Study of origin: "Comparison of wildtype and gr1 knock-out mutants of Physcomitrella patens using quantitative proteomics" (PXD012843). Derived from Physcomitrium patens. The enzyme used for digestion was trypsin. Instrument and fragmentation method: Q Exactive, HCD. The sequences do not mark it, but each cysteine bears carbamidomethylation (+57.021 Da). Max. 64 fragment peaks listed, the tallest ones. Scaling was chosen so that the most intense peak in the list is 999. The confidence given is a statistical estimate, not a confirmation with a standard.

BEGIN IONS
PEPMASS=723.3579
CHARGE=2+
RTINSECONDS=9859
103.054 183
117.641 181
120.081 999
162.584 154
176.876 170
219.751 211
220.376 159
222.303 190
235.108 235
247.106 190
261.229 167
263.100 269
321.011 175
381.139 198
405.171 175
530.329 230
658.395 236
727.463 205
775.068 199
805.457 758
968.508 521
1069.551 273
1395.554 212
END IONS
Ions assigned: imm. F 120.081, a2 235.108, b2 263.100, int(FQE) 405.171, y4 530.329, y5 658.395, y6 805.457, y7 968.508, y8 1069.551
Top candidate: FDNTYFQELLR, 0.99
PTMs: none
Formula: C67H96N16O20
Calculated monoisotopic mass: 1444.6987 Da
Backbone bonds with an ion: 6 of 10
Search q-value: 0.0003
Protein: L-ascorbate peroxidase (LOC112273052, A0A2K1L9S9)
Organism: Physcomitrium patens